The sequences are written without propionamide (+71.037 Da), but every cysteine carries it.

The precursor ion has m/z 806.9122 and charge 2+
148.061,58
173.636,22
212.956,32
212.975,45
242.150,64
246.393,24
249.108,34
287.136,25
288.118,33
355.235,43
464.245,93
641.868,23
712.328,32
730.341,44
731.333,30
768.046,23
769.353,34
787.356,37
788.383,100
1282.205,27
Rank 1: LQLASLEAGPGAAGAGTE
Confidence: strong, 90%
Molecular formula: C68H113N19O26; Share of listed intensity explained: 49%; Bond coverage: 6 of 17; Source protein: Transmembrane protein 238 (TMEM238, A0AAA9T191); Protein's organism: Bos taurus; Measured neutral mass: 1611.810 Da; Residues the ladder does not order: L1-Q2, A4-A8, P10-G16
Peak labels:
m/z 148.061: y1
m/z 249.108: y2
m/z 730.341: y9
m/z 787.356: y10
m/z 242.150: b2
m/z 355.235: b3
m/z 288.118: y3-H2O
m/z 712.328: y9-H2O
m/z 769.353: y10-H2O
m/z 287.136: internal-GAGT

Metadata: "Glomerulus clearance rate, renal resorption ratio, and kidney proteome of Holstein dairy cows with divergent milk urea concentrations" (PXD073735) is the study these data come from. Taxon: Bos taurus. Sample conditions: strain: German Holstein; material: kidney cortex and medulla; medium: total mixed ration, 15% crude protein. Protein cleavage by trypsin. Analysis was carried out on Q Exactive HF.